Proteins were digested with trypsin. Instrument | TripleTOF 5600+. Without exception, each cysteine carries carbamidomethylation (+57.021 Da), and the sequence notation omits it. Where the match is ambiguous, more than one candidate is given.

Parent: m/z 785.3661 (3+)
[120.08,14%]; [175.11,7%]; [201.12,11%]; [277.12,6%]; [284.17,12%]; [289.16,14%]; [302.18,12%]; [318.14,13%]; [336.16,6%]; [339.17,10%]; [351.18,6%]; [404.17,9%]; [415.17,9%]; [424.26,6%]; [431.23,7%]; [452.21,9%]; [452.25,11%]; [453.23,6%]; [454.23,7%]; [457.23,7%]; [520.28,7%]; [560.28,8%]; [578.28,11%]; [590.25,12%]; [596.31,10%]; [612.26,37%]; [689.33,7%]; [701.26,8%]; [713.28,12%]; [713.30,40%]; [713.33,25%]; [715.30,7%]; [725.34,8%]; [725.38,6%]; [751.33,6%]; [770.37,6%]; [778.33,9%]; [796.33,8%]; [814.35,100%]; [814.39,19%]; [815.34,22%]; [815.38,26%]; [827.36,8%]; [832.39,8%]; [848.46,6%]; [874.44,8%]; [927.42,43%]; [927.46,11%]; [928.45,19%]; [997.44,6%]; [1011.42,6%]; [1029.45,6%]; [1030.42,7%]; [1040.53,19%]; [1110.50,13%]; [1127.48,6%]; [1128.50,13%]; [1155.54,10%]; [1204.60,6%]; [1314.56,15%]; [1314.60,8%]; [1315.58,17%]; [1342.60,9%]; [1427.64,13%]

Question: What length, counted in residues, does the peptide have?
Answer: Number of residues: 21.

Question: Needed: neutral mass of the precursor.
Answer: By the relation M = (m/z − 1.00728) × 3, M is 2353.076 Da.

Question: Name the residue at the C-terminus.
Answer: R (arginine).

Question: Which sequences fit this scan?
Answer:
1) LSTFFESCGVADLITTCYGGR	0.99

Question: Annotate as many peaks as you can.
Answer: imm(F) = 120.08, b2 = 201.12, y3 = 289.16, b3 = 302.18, b4-H2O = 431.23, y10++ = 578.28, b5 = 596.31, y5 = 612.26, y6 = 713.30, b6 = 725.34, y7-H2O = 796.33, y7 = 814.35, y15++ = 815.38, y8 = 927.42, b9-H2O = 1011.42, b9 = 1029.45, y9 = 1040.53, b10-H2O = 1110.50, b10 = 1128.50, y10 = 1155.54, b12 = 1314.56, b13 = 1427.64

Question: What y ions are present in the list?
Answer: y3, y5, y6, y7, y8, y9, y10 and y15.